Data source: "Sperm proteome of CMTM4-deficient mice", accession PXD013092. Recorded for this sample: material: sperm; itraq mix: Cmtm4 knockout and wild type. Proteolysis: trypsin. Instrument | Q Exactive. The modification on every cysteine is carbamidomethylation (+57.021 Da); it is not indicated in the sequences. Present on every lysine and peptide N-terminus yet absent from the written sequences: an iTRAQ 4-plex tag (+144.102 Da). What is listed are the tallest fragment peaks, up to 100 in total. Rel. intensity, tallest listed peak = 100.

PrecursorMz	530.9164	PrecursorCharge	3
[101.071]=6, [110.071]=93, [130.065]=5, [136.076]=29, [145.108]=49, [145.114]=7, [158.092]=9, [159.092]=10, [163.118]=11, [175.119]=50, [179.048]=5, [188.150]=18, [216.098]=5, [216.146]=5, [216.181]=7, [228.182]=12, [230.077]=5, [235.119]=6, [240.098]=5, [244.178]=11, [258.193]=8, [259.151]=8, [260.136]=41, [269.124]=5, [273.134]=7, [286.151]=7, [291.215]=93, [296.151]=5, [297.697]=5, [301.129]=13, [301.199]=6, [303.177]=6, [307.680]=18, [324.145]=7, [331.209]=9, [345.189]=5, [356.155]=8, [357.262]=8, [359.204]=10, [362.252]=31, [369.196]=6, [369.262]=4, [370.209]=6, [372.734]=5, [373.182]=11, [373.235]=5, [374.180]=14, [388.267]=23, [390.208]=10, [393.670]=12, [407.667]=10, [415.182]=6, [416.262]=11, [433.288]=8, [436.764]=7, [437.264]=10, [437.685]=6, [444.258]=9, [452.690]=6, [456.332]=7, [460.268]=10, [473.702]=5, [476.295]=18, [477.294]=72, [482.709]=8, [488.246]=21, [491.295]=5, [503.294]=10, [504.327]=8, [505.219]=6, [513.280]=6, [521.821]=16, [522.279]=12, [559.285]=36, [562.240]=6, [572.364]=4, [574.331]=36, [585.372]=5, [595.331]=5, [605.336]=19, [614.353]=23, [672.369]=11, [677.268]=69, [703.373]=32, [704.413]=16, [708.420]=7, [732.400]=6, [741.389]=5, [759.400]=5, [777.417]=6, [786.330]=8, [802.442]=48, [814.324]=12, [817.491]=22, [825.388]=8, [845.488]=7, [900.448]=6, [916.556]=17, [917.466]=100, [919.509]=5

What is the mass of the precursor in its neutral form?
Using (m/z − 1.00728) × 3, the mass is 1589.727 Da.

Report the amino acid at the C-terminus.
Lysine (K)

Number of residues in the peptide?
10 amino acid residues.

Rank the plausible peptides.
1. NDMGDHYHWK | confident

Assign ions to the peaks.
110.07 Imm-H, 136.08 Imm-Y, 145.11 cleaved tag, 159.09 Imm-W, 259.15 b_1, 291.22 y_1, 307.68 y_3++, 374.18 b_2, 407.67 b_6++, 460.27 y_2-NH3, 477.29 y_2, 505.22 b_3, 562.24 b_4, 614.35 y_3, 677.27 b_5, 759.40 y_4-H2O, 777.42 y_4, 786.33 a_6, 814.32 b_6

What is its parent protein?
EF-hand domain-containing protein 1 (Efhc1, Q9D9T8), residues 157 to 166.